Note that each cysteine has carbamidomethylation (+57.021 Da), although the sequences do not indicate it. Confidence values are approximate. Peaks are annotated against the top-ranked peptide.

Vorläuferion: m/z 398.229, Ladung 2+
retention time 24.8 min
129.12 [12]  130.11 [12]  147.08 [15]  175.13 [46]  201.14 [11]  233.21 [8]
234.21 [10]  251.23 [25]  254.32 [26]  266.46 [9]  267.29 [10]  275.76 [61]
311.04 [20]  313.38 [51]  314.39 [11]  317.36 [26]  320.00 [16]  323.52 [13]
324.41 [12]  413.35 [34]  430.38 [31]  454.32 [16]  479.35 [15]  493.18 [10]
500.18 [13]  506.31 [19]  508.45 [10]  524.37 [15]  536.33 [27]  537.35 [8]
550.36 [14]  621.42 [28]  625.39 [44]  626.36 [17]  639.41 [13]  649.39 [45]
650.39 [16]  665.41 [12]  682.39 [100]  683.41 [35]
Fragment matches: {"147.08": "y1 +K", "317.36": "y3 +GI", "454.32": "y4 +H", "625.39": "y6 +GN", "313.38": "y6^2", "682.39": "y7 +G", "479.35": "b5", "536.33": "b6 +G", "649.39": "b7 +I", "129.12": "y1-18", "130.11": "y1-17", "665.41": "y7-17", "621.42": "a7", "537.35": "b6 isotope", "626.36": "y6 isotope", "650.39": "b7 isotope", "683.41": "y7 isotope"}
Possible peptides:
- LGGNHGIK: 99%
Share of listed intensity explained: 52%
Cleavages seen: 6 of 7
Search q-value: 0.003
Observed mass: 794.443 Da
Residues whose order the peaks leave open: G3-N4

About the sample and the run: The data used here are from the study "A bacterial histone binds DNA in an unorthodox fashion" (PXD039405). Conditions of this sample: organism: Bdellovibrio bacteriovorus; material: cells; extract: sucrose gradient top fraction (soluble cytosolic proteins); method: LTQ Orbitrap Velos, CID, 120 min stepped gradient. The protease here was trypsin. Fragmented by CID. Low-resolution MS/MS; allow 0.5 m/z on fragment masses.